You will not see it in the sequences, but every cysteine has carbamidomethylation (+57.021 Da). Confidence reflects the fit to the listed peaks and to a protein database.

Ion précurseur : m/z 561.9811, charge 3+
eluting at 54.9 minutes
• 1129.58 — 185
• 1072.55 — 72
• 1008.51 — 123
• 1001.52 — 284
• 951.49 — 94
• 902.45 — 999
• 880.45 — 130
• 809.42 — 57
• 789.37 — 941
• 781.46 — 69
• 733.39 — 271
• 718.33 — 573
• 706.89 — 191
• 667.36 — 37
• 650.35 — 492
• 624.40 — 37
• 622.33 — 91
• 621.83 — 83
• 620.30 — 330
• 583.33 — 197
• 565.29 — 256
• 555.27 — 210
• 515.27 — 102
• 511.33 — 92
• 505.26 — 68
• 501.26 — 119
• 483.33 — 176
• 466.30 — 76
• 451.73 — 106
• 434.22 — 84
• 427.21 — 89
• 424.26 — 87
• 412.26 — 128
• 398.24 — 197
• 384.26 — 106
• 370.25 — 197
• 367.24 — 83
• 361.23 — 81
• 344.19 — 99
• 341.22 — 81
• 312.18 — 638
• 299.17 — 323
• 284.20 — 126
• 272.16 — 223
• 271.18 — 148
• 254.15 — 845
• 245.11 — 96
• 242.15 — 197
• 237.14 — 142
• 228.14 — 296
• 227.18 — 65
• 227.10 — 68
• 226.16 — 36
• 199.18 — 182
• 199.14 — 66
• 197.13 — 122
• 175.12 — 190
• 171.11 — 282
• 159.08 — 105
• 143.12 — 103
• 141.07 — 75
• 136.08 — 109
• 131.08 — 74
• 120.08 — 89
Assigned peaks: [(175.12, "y1 +R"), (312.18, "y2 +H"), (427.21, "y3 +D"), (555.27, "y4 +Q"), (718.33, "y5 +Y"), (789.37, "y6 +A"), (902.45, "y7 +L"), (451.73, "y7^2"), (1001.52, "y8 +V"), (501.26, "y8^2"), (1072.55, "y9 +A"), (1129.58, "y10 +G"), (565.29, "y10^2"), (621.83, "y11^2 +L"), (650.35, "y12^2 +G"), (706.89, "y13^2 +L"), (159.08, "b2 +GT"), (272.16, "b3 +L"), (141.07, "b2-H2O"), (254.15, "b3-H2O"), (367.24, "b4-H2O"), (424.26, "b5-H2O"), (131.08, "a2"), (143.12, "int. LG-CO"), (171.11, "int. LG"), (199.18, "int. LL-CO"), (227.18, "int. LL"), (228.14, "int. GLG"), (242.15, "int. LGA"), (284.20, "int. LLG"), (299.17, "int. GLGA"), (341.22, "int. LGLG"), (136.08, "Y immonium")]
Hits:
1) GTLLGLGAVLAYQDHR | confident
Mods: none | Molecular formula: C75H122N22O22 | Monoisotopic mass: 1682.9104 Da | Intensity explained: 71% | Measured neutral mass: 1682.921 Da | Residues whose order the peaks leave open: G1-T2

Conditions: The sample was taken from Homo sapiens. Ion dissociation was performed by HCD.